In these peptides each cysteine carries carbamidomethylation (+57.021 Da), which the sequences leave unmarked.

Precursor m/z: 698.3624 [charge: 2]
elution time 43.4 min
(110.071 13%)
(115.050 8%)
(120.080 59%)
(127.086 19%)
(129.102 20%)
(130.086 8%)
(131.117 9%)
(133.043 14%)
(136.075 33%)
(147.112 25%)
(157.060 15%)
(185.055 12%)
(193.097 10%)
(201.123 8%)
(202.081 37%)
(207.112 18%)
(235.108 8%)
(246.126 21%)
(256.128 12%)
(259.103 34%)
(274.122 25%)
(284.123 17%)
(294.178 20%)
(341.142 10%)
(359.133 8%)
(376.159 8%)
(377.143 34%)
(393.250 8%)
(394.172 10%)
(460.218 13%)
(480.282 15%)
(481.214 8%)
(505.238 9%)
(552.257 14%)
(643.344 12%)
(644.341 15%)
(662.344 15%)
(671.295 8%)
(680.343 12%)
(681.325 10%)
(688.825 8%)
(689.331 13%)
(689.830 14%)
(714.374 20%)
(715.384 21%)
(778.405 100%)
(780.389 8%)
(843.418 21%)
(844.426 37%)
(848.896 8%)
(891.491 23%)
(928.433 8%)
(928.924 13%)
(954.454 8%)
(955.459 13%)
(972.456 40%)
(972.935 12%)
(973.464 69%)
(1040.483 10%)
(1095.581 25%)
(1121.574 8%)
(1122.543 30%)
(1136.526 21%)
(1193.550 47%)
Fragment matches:
- 147.112: y_1
- 480.282: y_4
- 778.405: y_7
- 891.491: y_8
- 1095.581: y_10
- 505.238: b_4
- 715.384: b_6
- 129.102: y_1-H2O
- 130.086: y_1-NH3
- 201.123: y_2-NH3
- 284.123: b_2-NH3
- 341.142: b_3-NH3
- 120.080: immonium F
- 136.075: immonium Y
Rank 1: K[Carbamyl]EGFIPSNYVAK
Match probability: 90%
Calculated mass: 1394.7194 Da
Bonds covered: 6 of 11
Protein: Tyrosine-protein kinase Lyn (LYN, P07948)
Location: 109-120
Neutral mass: 1394.710 Da

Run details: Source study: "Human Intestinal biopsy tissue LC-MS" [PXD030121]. Source species: Homo sapiens. Conditions of this sample: material: colon biopsy tissue; clinical group: severe ulcerative colitis; treatment: none (no infliximab history). The peptides come from proteins digested with trypsin. MS instrument: Orbitrap Exploris 480 | fragmentation: HCD.